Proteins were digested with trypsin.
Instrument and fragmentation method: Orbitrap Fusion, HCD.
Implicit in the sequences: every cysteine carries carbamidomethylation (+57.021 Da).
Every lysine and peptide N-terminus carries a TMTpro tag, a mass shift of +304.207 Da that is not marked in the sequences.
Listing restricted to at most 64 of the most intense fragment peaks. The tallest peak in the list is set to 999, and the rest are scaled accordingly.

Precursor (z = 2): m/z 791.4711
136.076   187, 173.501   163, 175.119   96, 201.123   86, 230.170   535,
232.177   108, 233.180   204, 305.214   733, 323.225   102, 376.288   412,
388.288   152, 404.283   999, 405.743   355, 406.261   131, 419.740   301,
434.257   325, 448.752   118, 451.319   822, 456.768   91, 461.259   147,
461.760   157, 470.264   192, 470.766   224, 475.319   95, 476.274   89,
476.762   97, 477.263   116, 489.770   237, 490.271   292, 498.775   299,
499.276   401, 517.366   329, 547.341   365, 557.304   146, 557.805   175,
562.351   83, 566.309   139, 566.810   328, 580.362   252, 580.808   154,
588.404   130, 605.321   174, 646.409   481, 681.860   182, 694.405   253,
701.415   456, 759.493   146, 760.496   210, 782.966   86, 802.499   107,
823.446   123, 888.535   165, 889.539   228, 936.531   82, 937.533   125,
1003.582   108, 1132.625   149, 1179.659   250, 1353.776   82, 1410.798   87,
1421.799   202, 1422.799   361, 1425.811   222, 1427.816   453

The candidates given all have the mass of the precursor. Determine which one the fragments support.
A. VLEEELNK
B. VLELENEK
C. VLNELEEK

B fits best. b and y ion matches: 5 for A, 10 for B and 5 for C.

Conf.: very high
Fragment matches:
451.319 → y1
580.362 → y2
694.405 → y3
823.446 → y4
936.531 → y5
404.283 → b1
517.366 → b2
646.409 → b3
759.493 → b4
888.535 → b5
562.351 → y2-H2O
376.288 → a1
305.214 → tag ion